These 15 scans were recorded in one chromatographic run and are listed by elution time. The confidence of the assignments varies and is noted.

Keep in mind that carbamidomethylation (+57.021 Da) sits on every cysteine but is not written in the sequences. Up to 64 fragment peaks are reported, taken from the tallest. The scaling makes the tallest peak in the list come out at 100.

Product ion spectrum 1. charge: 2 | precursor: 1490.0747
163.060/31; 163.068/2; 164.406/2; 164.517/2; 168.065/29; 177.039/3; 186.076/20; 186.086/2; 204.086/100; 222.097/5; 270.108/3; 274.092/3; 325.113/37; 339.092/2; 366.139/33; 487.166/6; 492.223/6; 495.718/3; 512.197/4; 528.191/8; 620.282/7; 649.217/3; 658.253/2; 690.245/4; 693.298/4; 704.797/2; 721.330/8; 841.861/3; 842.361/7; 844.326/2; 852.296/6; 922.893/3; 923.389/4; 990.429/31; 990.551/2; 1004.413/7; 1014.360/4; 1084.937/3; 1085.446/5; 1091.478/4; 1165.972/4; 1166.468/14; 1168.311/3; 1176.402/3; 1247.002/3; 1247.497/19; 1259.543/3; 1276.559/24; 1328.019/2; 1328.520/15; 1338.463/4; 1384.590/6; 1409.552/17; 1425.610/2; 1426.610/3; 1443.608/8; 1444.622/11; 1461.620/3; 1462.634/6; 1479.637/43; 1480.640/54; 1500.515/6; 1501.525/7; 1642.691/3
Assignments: HexNAc-2H2O at 168.065; HexNAc-H2O at 186.076; b(2) at 186.086; HexNAc at 204.086; b(3)-17 at 270.108; HexHexNAc at 366.139; y(4) at 492.223; y(10)(2+) at 495.718; Hex2HexNAc at 528.191; y(6) at 620.282; y(7) at 721.330; Y2(2+) at 841.861; b(10) at 842.361; Y3(2+) at 922.893; Y3(2+) iso1 at 923.389; y(10) at 990.429; Y5(2+) at 1084.937; Y5(2+) iso1 at 1085.446; y(11) at 1091.478; Y0 at 1276.559; Y1 at 1479.637; Y1 iso1 at 1480.640
Rank 1: NATPGDTGAGCQK carrying about 1703 Da of N-glycan of unsettled composition
Match probability: 90%
Observed mass: 2978.135 Da

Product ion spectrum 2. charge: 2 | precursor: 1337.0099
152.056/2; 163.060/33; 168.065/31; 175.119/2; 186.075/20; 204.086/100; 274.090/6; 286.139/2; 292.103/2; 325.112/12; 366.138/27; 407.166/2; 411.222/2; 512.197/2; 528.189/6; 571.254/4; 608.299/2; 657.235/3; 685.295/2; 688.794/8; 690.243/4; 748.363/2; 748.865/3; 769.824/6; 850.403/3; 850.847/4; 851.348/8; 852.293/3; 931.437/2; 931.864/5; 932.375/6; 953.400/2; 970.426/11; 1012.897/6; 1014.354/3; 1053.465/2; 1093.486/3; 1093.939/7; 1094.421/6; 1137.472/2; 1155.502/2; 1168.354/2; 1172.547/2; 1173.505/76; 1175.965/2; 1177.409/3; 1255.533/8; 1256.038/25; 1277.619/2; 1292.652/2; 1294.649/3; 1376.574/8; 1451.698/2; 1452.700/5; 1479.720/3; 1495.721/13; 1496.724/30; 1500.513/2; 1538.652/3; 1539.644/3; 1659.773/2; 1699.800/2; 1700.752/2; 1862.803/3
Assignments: HexNAc-2H2O at 168.065; HexNAc-H2O at 186.075; HexNAc at 204.086; b(3) at 286.139; HexHexNAc at 366.138; y(3) at 411.222; Hex2HexNAc at 528.189; y(4) at 571.254; y(5) at 685.295; Y2(2+) at 688.794; Y3(2+) at 769.824; Y4(2+) at 850.847; Y4(2+) iso1 at 851.348; Y5(2+) at 931.864; Y0 at 970.426; Y1 at 1173.505; Y2 at 1376.574; Y3 at 1538.652; Y3 iso1 at 1539.644
Rank 1: DAVNCTYK carrying about 1703 Da of N-glycan of unsettled composition
Match probability: 90%
Observed mass: 2672.005 Da

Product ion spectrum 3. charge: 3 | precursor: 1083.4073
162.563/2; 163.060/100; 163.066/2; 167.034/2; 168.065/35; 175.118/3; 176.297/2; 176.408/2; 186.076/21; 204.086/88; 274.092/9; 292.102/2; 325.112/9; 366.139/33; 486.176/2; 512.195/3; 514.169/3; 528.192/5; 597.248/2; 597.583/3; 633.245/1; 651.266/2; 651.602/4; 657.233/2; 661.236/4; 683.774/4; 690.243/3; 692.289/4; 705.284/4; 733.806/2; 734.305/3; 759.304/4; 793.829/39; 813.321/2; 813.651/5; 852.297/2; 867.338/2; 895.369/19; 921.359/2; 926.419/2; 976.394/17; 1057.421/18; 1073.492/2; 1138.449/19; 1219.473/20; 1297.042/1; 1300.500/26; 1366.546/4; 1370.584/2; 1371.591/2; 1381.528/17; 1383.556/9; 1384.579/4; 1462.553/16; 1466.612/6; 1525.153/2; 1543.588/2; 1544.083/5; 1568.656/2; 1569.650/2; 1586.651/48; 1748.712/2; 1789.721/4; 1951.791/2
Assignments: HexNAc-2H2O at 168.065; y(1) at 175.118; HexNAc-H2O at 186.076; HexNAc at 204.086; HexHexNAc at 366.139; a(4) at 486.176; b(4) at 514.169; Hex2HexNAc at 528.192; Y2(3+) at 597.248; Y2(3+) iso1 at 597.583; a(5) at 633.245; Y3(3+) at 651.266; Y3(3+) iso1 at 651.602; b(5) at 661.236; Y0(2+) at 692.289; Y4(3+) at 705.284; Y5(3+) at 759.304; Y1(2+) at 793.829; Y2(2+) at 895.369; Y3(2+) at 976.394; Y4(2+) at 1057.421; Y5(2+) at 1138.449; Y0 at 1383.556; Y1 at 1586.651; Y2 at 1789.721; Y3 at 1951.791
Rank 1: SECHFFNGTER, glycosylated (about 1865 Da of glycan, composition uncertain)
Match probability: 90%
Observed mass: 3247.200 Da

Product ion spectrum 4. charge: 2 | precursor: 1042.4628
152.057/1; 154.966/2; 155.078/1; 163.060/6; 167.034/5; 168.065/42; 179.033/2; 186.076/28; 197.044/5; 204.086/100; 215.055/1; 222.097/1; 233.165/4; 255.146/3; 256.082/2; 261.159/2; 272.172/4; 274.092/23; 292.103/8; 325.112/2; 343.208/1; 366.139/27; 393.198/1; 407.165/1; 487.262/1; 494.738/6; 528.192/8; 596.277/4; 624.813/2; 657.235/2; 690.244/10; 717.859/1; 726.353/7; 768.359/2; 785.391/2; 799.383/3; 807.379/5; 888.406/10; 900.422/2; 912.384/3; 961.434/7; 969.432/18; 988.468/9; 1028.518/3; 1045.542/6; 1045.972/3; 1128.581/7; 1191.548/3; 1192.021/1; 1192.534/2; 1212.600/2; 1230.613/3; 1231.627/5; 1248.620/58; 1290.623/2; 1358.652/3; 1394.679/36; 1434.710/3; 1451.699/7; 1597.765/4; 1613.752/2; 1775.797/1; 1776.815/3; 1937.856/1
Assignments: HexNAc-2H2O at 168.065; HexNAc-H2O at 186.076; HexNAc at 204.086; a(2) at 233.165; y(2)-17 at 255.146; b(2) at 261.159; y(2) at 272.172; y(3) at 343.208; HexHexNAc at 366.139; y(8)(2+) at 393.198; y(5) at 487.262; Hex2HexNAc at 528.192; Y1(2+) at 624.813; Y2(2+) at 726.353; y(8)-17 at 768.359; y(8) at 785.391; Y2+Fuc(2+) at 799.383; Y3(2+) at 807.379; Y4(2+) at 888.406; Y5(2+) at 969.432; Y0 at 1045.542; Y1 at 1248.620; Y1+Fuc at 1394.679; Y2 at 1451.699; Y2+Fuc at 1597.765; Y3 at 1613.752; Y4 at 1775.797; Y5 at 1937.856
Rank 1: FLPSNGSAPR carrying about 1038 Da of N-glycan of unsettled composition
Match probability: 90%
Observed mass: 2082.911 Da

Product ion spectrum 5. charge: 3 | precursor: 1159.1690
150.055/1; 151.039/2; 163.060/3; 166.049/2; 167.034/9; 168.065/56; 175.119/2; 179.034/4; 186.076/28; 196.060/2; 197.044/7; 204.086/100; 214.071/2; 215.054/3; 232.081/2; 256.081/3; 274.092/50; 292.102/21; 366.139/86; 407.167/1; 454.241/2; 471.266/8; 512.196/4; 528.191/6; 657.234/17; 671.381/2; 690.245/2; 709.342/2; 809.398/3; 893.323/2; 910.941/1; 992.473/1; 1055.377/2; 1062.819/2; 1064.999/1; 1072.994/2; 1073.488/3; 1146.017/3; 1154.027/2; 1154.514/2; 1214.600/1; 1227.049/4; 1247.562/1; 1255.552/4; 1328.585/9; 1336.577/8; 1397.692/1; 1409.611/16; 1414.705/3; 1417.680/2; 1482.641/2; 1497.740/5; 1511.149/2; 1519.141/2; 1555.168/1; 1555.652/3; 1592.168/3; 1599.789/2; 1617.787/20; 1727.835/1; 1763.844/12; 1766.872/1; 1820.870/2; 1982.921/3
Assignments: HexNAc-2H2O at 168.065; y(1) at 175.119; HexNAc-H2O at 186.076; HexNAc at 204.086; HexHexNAc at 366.139; y(4)-17 at 454.241; y(4) at 471.266; HexHexNAcFuc at 512.196; Hex2HexNAc at 528.191; y(6) at 671.381; Y1(2+) at 809.398; Y2(2+) at 910.941; Y4(2+) at 1072.994; Y4(2+) iso1 at 1073.488; Y5(2+) at 1154.027; y(11) at 1214.600; Y0 at 1414.705; Y1 at 1617.787; Y1+Fuc at 1763.844; Y2 at 1820.870; Y3 at 1982.921
Rank 1: VTPACNTSLPAQR, glycosylated (about 2061 Da of glycan, composition uncertain)
Match probability: 90%
Observed mass: 3474.485 Da

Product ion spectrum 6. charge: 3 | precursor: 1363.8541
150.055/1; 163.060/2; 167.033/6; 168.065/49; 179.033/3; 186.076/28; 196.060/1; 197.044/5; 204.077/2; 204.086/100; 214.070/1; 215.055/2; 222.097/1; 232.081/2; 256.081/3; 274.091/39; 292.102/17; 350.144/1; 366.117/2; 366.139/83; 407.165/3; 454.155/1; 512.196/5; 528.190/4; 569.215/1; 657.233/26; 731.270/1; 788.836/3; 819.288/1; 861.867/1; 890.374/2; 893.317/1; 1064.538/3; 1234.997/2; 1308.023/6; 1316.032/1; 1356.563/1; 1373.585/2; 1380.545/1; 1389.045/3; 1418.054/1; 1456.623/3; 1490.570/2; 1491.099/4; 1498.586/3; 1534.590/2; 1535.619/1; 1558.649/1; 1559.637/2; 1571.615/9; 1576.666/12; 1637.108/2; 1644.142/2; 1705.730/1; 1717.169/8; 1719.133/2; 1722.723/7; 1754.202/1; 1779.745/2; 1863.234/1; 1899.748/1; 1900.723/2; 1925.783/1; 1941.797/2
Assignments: none
Rank 1: unknown
Observed mass: 4088.540 Da

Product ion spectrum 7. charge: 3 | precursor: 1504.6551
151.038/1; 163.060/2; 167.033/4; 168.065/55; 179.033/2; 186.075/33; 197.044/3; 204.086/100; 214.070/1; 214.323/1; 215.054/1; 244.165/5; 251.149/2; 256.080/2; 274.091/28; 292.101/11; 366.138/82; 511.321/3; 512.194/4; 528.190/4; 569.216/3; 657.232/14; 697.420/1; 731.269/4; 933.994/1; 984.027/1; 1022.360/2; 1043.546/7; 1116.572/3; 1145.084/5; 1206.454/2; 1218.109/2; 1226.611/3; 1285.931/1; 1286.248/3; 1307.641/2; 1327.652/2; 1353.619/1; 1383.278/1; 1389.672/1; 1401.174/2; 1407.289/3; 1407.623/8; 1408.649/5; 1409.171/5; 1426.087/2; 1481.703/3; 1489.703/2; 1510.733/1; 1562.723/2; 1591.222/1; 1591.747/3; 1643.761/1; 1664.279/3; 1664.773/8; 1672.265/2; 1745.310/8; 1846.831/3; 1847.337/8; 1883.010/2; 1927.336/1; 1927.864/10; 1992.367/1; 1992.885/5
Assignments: HexNAc-2H2O at 168.065; HexNAc-H2O at 186.075; HexNAc at 204.086; y(2) at 244.165; b(2) at 251.149; NeuAc-H2O at 274.091; NeuAc at 292.101; HexHexNAc at 366.138; y(5) at 511.321; HexHexNAcFuc at 512.194; Hex2HexNAc at 528.190; HexHexNAcNeuAc at 657.232; y(7) at 697.420; Y1(2+) at 1043.546; Y1+Fuc(2+) at 1116.572; Y2(2+) at 1145.084; Y2+Fuc(2+) at 1218.109; Y0 at 1883.010
Rank 1: LHINHNN[Glycan:HexNAc6Hex6Fuc1NeuAc1]LTESVGPLPK as its M+1 isotope
Match probability: 90%
Intensity explained: 73% | Backbone bonds with an ion: 4 of 16 | Observed mass: 4510.943 Da (M+1 peak)

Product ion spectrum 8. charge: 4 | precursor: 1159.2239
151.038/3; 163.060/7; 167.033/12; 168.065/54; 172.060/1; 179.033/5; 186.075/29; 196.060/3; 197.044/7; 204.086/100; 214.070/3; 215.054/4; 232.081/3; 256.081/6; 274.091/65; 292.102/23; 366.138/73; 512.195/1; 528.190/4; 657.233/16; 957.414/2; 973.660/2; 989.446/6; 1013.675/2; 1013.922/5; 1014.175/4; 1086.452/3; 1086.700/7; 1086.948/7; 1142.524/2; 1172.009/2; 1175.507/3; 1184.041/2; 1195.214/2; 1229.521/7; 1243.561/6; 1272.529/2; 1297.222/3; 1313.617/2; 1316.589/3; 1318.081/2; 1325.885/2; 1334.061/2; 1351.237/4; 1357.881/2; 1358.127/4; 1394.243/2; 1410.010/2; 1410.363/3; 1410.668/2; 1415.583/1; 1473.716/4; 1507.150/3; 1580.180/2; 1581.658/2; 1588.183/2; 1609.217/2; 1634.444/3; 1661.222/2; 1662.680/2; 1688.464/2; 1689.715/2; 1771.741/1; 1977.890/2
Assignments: none
Rank 1: no confident match
Observed mass: 4632.866 Da

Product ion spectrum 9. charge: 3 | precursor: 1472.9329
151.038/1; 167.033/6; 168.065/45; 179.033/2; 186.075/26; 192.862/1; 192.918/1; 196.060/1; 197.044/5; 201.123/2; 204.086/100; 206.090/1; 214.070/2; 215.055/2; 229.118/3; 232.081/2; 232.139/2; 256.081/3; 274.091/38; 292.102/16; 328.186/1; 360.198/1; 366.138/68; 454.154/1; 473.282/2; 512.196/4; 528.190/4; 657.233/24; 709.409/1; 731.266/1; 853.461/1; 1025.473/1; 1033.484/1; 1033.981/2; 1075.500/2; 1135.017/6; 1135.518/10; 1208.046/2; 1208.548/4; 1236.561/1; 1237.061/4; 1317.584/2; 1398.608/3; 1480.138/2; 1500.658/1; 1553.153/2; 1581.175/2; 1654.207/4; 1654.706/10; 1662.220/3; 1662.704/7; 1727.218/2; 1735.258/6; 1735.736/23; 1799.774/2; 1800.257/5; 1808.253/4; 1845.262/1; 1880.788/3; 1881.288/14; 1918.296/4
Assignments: HexNAc-2H2O at 168.065; HexNAc-H2O at 186.075; a(2) at 201.123; HexNAc at 204.086; b(2) at 229.118; y(2) at 232.139; NeuAc-H2O at 274.091; NeuAc at 292.102; b(3) at 328.186; y(3) at 360.198; HexHexNAc at 366.138; y(4) at 473.282; HexHexNAcFuc at 512.196; Hex2HexNAc at 528.190; HexHexNAcNeuAc at 657.233; y(6) at 709.409; y(8) at 853.461; Y0(2+) at 1033.484; Y0(2+) iso1 at 1033.981; Y1(2+) at 1135.017; Y1(2+) iso1 at 1135.518; Y1+Fuc(2+) at 1208.046; Y1+Fuc(2+) iso1 at 1208.548; Y2(2+) at 1236.561; Y2(2+) iso1 at 1237.061; Y3(2+) at 1317.584; Y4(2+) at 1398.608
Rank 1: DIVEYYNDSNGSHVLQGR, carrying an N-glycan of composition HexNAc4Hex5Fuc1NeuAc2 (+2350.830 Da) at an undetermined site
Match probability: 90%
Observed mass: 4415.777 Da

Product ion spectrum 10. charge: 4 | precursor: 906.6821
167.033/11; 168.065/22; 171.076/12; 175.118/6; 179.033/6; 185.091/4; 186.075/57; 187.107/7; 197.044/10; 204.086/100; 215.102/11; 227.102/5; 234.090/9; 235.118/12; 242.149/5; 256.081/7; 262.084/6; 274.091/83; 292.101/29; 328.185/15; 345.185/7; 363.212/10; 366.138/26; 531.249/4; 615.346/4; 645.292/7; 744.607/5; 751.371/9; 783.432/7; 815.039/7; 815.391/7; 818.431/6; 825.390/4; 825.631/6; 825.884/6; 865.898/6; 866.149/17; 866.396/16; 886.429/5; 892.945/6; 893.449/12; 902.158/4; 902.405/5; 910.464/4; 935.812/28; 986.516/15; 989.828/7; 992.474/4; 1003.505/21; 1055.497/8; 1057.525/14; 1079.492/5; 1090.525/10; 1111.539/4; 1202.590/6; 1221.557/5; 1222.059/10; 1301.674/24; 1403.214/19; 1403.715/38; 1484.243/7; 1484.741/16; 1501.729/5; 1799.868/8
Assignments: none
Rank 1: unassigned
Observed mass: 3622.699 Da

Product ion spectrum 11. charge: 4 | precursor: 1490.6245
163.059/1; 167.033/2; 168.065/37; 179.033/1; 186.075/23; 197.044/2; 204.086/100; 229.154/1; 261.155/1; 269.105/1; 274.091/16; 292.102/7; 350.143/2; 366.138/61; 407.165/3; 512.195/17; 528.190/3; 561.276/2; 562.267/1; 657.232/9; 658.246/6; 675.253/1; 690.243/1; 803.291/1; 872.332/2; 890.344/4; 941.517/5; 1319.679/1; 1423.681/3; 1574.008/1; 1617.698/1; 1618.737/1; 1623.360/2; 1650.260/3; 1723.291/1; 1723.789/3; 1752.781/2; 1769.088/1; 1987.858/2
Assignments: none
Rank 1: unassigned
Observed mass: 5958.469 Da

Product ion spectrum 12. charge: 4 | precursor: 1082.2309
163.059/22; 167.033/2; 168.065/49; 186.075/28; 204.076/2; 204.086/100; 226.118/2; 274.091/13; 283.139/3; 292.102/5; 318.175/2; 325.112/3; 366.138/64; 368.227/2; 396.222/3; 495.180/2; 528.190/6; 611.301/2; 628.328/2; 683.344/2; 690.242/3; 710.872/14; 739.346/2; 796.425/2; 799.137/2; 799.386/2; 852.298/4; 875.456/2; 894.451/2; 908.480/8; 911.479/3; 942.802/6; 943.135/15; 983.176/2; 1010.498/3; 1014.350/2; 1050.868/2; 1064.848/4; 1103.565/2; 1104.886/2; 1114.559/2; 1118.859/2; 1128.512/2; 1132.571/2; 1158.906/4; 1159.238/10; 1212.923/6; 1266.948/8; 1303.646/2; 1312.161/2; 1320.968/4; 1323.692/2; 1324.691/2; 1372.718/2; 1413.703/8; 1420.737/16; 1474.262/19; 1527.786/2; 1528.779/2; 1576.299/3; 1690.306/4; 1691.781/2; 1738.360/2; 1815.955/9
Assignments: none
Rank 1: none found
Observed mass: 4324.894 Da

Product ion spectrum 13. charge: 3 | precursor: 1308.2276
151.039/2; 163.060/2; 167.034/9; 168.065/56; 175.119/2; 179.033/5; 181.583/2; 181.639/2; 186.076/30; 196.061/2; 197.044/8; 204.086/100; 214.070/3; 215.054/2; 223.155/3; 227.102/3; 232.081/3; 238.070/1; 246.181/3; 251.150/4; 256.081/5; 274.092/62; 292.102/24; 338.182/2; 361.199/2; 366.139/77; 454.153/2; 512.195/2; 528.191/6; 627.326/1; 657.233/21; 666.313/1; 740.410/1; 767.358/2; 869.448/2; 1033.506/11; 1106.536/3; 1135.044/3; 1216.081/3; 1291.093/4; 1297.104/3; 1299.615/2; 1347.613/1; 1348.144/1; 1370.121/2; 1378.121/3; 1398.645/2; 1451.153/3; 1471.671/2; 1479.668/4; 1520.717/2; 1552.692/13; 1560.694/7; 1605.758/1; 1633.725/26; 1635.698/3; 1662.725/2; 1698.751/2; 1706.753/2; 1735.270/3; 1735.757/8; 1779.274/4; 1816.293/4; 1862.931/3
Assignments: HexNAc-2H2O at 168.065; HexNAc-H2O at 186.076; HexNAc at 204.086; a(2) at 223.155; y(2) at 246.181; b(2) at 251.150; NeuAc-H2O at 274.092; NeuAc at 292.102; b(3)-18 at 361.199; HexHexNAc at 366.139; HexHexNAcFuc at 512.195; Hex2HexNAc at 528.191; b(5) at 627.326; HexHexNAcNeuAc at 657.233; y(6) at 666.313; b(6) at 740.410; y(7) at 767.358; b(7) at 869.448; Y1(2+) at 1033.506; Y1+Fuc(2+) at 1106.536; Y2(2+) at 1135.044; Y3(2+) at 1216.081; Y4(2+) at 1297.104; Y5(2+) at 1378.121; Y0 at 1862.931
Rank 1: HLQTFLEN[Glycan:HexNAc4Hex5Fuc1NeuAc1]ITSSMDVK
Match probability: 90%
Error: +0.4 ppm | Intensity explained: 74% | Backbone bonds with an ion: 7 of 15 | Observed mass: 3921.661 Da

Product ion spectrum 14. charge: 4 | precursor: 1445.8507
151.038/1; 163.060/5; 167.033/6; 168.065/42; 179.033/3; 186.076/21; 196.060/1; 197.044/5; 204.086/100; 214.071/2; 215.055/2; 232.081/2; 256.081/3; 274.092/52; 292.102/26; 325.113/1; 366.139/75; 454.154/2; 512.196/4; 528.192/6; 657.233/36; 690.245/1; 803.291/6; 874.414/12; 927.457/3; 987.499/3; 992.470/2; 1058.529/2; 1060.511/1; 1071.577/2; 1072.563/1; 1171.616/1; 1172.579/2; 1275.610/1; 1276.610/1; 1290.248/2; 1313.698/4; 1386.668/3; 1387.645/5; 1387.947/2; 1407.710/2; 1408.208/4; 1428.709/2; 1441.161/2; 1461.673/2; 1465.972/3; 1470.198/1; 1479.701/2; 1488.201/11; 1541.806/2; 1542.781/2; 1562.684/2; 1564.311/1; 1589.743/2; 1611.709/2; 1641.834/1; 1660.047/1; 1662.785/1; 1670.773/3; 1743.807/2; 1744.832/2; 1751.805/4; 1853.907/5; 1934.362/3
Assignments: HexNAc-2H2O at 168.065; HexNAc-H2O at 186.076; HexNAc at 204.086; NeuAc-H2O at 274.092; NeuAc at 292.102; HexHexNAc at 366.139; HexHexNAcFuc at 512.196; Hex2HexNAc at 528.192; HexHexNAcNeuAc at 657.233; y(8) at 874.414; y(18)(2+) at 927.457; y(9) at 987.499; Y1(3+) at 992.470; y(10) at 1058.529; y(11) at 1171.616; y(13) at 1313.698; Y0(2+) at 1386.668; y(14) at 1428.709; Y1(2+) at 1488.201; Y2(2+) at 1589.743; y(16) at 1641.834; Y3(2+) at 1670.773; Y4(2+) at 1751.805; y(18) at 1853.907
Rank 1: N[Glycan:HexNAc5Hex6Fuc1NeuAc3]ISDGFDGIPDNVDAALALPAHSYSGR as its M+1 isotope
Match probability: 90%
Intensity explained: 82% | Backbone bonds with an ion: 8 of 26 | Observed mass: 5779.374 Da (M+1 peak)

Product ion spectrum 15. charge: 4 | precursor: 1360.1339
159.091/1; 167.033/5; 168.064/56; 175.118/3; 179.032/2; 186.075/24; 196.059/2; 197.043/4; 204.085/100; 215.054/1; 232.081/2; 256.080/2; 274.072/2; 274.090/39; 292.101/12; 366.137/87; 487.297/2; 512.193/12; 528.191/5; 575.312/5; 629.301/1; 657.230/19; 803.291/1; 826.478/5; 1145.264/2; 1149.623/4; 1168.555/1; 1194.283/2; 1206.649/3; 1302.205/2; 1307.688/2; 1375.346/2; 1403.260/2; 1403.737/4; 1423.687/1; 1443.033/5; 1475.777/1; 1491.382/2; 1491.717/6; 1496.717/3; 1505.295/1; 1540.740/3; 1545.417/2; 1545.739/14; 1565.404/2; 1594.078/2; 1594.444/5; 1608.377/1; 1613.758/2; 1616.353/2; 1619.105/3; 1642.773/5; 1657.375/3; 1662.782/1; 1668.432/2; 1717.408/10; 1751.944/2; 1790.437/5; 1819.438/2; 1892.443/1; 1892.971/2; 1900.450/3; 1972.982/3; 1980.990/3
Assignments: immonium W at 159.091; HexNAc-2H2O at 168.064; y(1) at 175.118; HexNAc-H2O at 186.075; HexNAc at 204.085; NeuAc-H2O at 274.090; NeuAc at 292.101; HexHexNAc at 366.137; y(5) at 487.297; HexHexNAcFuc at 512.193; Hex2HexNAc at 528.191; y(11)(2+) at 575.312; b(6) at 629.301; HexHexNAcNeuAc at 657.230; y(8) at 826.478; Y1(3+) at 1145.264; y(11) at 1149.623; y(12) at 1206.649; y(13) at 1307.688; Y1(2+) at 1717.408; Y1+Fuc(2+) at 1790.437; Y4(2+) at 1980.990
Rank 1: TAGWNVPIGTLRPFLNWTGPPEPIEAAVAR plus an N-glycan near 2206 Da; its composition is open, taking the precursor as the M+1 isotope peak
Match probability: 90%
Observed mass: 5436.506 Da

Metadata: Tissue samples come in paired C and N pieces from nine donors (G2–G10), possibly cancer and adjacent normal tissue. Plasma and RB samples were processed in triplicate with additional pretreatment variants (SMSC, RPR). The proteins underwent trypsin digestion. Fragmentation method: HCD.